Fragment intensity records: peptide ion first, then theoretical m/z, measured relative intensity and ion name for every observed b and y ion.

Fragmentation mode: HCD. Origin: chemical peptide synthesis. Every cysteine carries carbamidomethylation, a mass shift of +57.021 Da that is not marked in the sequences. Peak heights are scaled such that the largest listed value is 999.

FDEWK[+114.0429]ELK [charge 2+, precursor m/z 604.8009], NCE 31
147.113 420 y1+
260.197 300 y2+
263.103 869 b2+
389.239 210 y3+
392.145 310 b3+
631.377 729 y4+
817.457 759 y5+
946.499 999 y6+
1061.526 949 y7+

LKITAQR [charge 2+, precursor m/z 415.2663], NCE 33
175.119 220 y1+
242.186 110 b2+
303.178 20 y2+
355.270 40 b3+
358.724 100 y6++
374.215 80 y3+
475.262 460 y4+
588.346 999 y5+
716.441 90 y6+

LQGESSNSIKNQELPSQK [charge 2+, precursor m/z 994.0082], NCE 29
242.150 108 b2+
275.171 54 y2+
299.171 27 b3+
362.203 54 y3+
459.256 999 y4+
572.340 135 y5+
701.383 54 y6+
780.405 81 y14++
803.353 54 b8+
829.441 54 y7+
873.437 216 y16++
916.437 27 b9+
937.466 54 y17++
943.484 162 y8+
1044.532 27 b10+
1071.579 135 y9+
1158.575 27 b11+
1184.663 54 y10+
1271.695 54 y11+
1286.634 54 b12+
1385.738 54 y12+
1415.676 81 b13+
1472.770 54 y13+
1528.760 243 b14+
1559.802 54 y14+
1745.866 81 y16+

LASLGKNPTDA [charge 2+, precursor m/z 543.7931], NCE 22
185.128 949 b2+
205.082 370 y2+
272.160 400 b3+
385.245 140 b4+
403.182 210 y4+
408.217 70 y8++
441.756 210 b9++
442.266 90 b5+
451.733 430 y9++
487.251 100 y10++
499.269 639 b10++
517.225 40 y5+
570.361 50 b6+
645.320 160 y6+
684.404 150 b7+
702.342 999 y7+
815.426 300 y8+
882.504 200 b9+
902.458 929 y9+
973.495 200 y10+

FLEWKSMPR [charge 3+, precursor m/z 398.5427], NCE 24
175.119 62 y1+
261.160 175 b2+
272.172 250 y2+
309.673 125 y5++
390.202 25 b3+
402.713 475 y6++
403.212 350 y3+
467.234 537 y7++
490.244 899 y4+
523.776 999 y8++
618.339 350 y5+
791.409 12 b6+
804.419 162 y6+
933.461 12 y7+

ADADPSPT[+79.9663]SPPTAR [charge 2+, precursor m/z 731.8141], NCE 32
175.119 130 y1+
187.071 599 b2+
246.156 40 y2+
258.108 250 b3+
373.135 450 b4+
444.257 110 y4+
453.708 699 y8++
470.188 80 b5+
541.309 899 y5+
545.750 999 y10++
557.220 250 b6+
603.264 120 y11++
628.341 509 y6+
906.408 250 y8+
1090.493 460 y10+

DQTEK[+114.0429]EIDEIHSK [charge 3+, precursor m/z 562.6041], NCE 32
147.113 60 y1+
186.106 20 y3++
234.145 270 y2+
244.093 470 b2+
307.169 20 y5++
345.140 100 b3+
364.682 70 y6++
371.204 400 y3+
421.224 60 y7++
484.288 210 y4+
606.815 260 y9++
613.330 310 y5+
671.336 50 y10++
716.321 40 b5+
721.860 320 y11++
728.357 999 y6+
841.441 350 y7+
845.364 100 b6+
970.484 320 y8+
1212.622 70 y9+

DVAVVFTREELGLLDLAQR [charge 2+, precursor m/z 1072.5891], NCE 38
175.119 390 y1+
215.103 340 b2+
286.140 789 b3+
303.178 50 y2+
374.215 70 y3+
385.208 360 b4+
484.277 80 b5+
487.299 999 y4+
602.326 90 y5+
715.410 60 y6+
828.494 50 y7+
830.954 50 y14++
880.489 110 y15++
885.515 160 y8+
888.494 50 b8+
998.599 210 y9+
1015.076 470 y18++
1127.642 130 y10+
1146.579 80 b10+
1256.684 150 y11+
1259.663 40 b11+
1316.684 110 b12+
1429.769 100 b13+
1542.853 160 b14+
1657.880 639 b15+
1842.001 90 b17+

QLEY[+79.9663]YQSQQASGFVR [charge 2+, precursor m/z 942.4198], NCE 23
175.119 300 y1+
242.150 380 b2+
274.187 180 y2+
371.193 80 b3+
421.256 50 y3+
478.277 300 y4+
565.309 579 y5+
614.222 100 b4+
636.346 519 y6+
764.405 529 y7+
777.286 200 b5+
892.464 340 y8+
905.344 90 b6+
979.496 999 y9+
1107.554 579 y10+
1270.617 380 y11+
1513.647 100 y12+